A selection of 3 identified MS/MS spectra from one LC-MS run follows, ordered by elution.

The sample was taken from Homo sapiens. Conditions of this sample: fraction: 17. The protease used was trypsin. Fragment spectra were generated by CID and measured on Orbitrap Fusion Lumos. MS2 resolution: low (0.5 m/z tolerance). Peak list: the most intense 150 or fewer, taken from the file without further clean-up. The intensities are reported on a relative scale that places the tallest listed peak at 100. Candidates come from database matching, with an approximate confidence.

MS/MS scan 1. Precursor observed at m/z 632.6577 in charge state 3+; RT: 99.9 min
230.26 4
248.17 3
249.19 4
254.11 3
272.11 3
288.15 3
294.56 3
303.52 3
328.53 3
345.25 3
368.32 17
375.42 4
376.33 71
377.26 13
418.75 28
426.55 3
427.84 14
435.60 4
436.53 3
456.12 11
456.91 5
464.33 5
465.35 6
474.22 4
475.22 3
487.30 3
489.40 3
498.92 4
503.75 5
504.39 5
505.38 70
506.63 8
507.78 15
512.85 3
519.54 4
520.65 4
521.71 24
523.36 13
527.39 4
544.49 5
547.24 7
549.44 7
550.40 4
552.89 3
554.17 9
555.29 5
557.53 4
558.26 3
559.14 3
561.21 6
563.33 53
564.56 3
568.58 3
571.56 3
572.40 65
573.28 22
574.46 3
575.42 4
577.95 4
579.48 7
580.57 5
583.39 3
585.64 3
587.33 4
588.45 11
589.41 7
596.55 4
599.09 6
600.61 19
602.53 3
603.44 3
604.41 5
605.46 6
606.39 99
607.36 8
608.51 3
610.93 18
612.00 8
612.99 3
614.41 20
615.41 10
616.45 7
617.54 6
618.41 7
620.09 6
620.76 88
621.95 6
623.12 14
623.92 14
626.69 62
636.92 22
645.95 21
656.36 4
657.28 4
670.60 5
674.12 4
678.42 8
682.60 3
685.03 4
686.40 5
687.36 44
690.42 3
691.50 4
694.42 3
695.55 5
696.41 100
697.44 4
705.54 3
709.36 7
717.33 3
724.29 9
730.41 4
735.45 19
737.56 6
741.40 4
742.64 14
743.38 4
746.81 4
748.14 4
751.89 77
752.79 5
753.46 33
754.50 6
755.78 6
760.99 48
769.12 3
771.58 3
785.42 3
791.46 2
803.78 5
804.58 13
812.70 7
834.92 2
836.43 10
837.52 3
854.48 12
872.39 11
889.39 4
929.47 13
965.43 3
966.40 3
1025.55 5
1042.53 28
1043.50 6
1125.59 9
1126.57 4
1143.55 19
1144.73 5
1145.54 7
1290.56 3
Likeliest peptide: (+229.16)-W(+3.99)C(+57.02)EYGLTFTEK(+229.16) (confidence 0.90)
PTMs: a TMT 6/10/11-plex tag on the N-terminus, oxidation to kynurenine on W1, carbamidomethylation on C2 and a TMT 6/10/11-plex tag on K11; Calculated monoisotopic mass: 1894.9541 Da; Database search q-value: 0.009
Explained peaks:
ion	m/z
y1	376.33
y1 iso1	377.26
y5-H2O++	418.75
y5++	427.84
y2-H2O	487.30
y2	505.38
b6++	521.71
b7-H2O++	563.33
b7++	572.40
y3-H2O	588.45
y3	606.39
y3 iso1	607.36
precursor-H2O+++	626.69
b8-H2O++	636.92
b8++	645.95
b9-H2O++	687.36
b9++	696.41
b3	709.36
y4-H2O	735.45
b10-H2O++	751.89
y4	753.46
y4 iso1	754.50
b10++	760.99
y5	854.48
b4	872.39
b5	929.47
b6	1042.53
b6 iso1	1043.50
b7-H2O	1125.59
b7-H2O iso1	1126.57
b7	1143.55
b7 iso1	1144.73
b8	1290.56

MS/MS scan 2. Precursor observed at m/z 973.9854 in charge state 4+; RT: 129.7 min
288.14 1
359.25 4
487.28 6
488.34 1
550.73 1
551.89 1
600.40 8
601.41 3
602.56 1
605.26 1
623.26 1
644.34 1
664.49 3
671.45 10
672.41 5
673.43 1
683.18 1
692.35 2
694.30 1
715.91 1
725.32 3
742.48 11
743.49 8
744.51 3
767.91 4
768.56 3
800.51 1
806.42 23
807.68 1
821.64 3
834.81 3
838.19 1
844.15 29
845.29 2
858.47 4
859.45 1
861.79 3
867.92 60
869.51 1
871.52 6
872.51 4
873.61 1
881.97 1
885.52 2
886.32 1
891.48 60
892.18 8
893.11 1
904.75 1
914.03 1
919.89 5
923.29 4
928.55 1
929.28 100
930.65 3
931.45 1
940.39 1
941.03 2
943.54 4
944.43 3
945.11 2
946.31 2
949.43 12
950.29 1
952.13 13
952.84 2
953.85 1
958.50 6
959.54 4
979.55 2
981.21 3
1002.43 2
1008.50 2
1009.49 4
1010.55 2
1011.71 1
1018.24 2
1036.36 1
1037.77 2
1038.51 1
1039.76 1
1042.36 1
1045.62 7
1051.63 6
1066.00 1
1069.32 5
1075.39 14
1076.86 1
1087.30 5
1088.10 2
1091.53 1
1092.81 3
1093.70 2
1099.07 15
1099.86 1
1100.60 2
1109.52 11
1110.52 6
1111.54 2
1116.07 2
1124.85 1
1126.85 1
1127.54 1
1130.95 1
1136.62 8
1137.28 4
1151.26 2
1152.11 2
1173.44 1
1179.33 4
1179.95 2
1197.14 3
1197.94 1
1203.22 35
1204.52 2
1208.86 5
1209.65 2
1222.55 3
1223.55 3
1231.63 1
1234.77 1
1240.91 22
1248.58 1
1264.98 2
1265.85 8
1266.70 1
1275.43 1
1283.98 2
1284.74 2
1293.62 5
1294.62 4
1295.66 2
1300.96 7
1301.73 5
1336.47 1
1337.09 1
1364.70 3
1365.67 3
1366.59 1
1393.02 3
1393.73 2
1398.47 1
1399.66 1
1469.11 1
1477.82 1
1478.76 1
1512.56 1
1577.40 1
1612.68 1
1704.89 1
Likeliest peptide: (+229.16)-LADDVDLEQVANETHGHVGADLAALC(+47.98)SEAALQAIR (confidence 0.90)
PTMs: a TMT 6/10/11-plex tag on the N-terminus and trioxidation on C26; Calculated monoisotopic mass: 3891.9112 Da; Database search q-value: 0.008
Explained peaks:
ion	m/z
y3	359.25
y4	487.28
y4 iso1	488.34
y5	600.40
y5 iso1	601.41
y6	671.45
y6 iso1	672.41
y7	742.48
b21+++	806.42
b22+++	844.15
b6	858.47
b6 iso1	859.45
b23+++	867.92
y8	871.52
y8 iso1	872.51
b24+++	891.48
b25+++	929.28
a7	943.54
y9	958.50
y9 iso1	959.54
b17++	1037.77
b18++	1087.30
y10	1109.52
y10 iso1	1110.52
b20++	1151.26
y11-H2O	1204.52
y11	1222.55
y12	1293.62
y12 iso1	1294.62
y13	1364.70
y13 iso1	1365.67

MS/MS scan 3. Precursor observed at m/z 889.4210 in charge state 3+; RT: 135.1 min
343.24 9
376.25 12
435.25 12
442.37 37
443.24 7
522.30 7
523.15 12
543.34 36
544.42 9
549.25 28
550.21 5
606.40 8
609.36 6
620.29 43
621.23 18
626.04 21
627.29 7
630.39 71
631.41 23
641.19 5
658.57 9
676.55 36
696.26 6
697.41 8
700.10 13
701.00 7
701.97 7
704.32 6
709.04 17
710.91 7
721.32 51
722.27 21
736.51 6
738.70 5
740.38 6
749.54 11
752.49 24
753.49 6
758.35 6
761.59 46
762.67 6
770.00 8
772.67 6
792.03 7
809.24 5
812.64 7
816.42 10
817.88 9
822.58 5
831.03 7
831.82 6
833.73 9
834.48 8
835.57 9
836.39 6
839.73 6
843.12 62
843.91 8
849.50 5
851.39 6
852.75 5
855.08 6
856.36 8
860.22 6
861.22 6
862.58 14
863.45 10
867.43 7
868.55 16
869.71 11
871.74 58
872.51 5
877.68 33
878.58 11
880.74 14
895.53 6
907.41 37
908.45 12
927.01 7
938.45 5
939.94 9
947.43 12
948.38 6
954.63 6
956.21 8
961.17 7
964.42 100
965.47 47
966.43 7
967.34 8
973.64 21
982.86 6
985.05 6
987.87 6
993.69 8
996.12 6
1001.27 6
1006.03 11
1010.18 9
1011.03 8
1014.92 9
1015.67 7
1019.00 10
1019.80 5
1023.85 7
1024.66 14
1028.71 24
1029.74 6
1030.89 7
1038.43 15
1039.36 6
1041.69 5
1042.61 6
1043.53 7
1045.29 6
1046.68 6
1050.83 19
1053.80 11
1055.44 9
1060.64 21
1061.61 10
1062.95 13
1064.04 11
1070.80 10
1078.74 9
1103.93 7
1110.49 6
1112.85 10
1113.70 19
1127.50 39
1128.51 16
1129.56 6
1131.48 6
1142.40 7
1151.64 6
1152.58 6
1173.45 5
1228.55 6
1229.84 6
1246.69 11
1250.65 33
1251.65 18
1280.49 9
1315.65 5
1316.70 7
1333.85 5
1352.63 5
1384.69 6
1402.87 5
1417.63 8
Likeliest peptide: (+229.16)-LVTSPC(+47.98)C(+57.02)IVTSTYGWTANMER (confidence 0.90)
PTMs: a TMT 6/10/11-plex tag on the N-terminus, trioxidation on C6 and carbamidomethylation on C7; Calculated monoisotopic mass: 2665.2389 Da; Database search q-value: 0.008
Explained peaks:
ion	m/z
b1	343.24
y3	435.25
b2	442.37
b2 iso1	443.24
b3	543.34
b3 iso1	544.42
y4	549.25
y4 iso1	550.21
y5	620.29
y5 iso1	621.23
b4	630.39
b4 iso1	631.41
y11++	658.57
b10++	676.55
y6-NH3	704.32
y12++	709.04
y6	721.32
y6 iso1	722.27
y13++	758.35
b12-H2O++	761.59
b13-H2O++	843.12
b14++	880.74
y7	907.41
y7 iso1	908.45
y8-NH3	947.43
y8-NH3 iso1	948.38
y8	964.42
y8 iso1	965.47
b15++	973.64
y17++	1019.00
b7	1038.43
b7 iso1	1039.36
y9-NH3	1110.49
y19++	1112.85
y9	1127.50
y9 iso1	1128.51
b8	1151.64
b8 iso1	1152.58
y10	1228.55
b20++	1246.69
b9	1250.65
b9 iso1	1251.65
y11	1315.65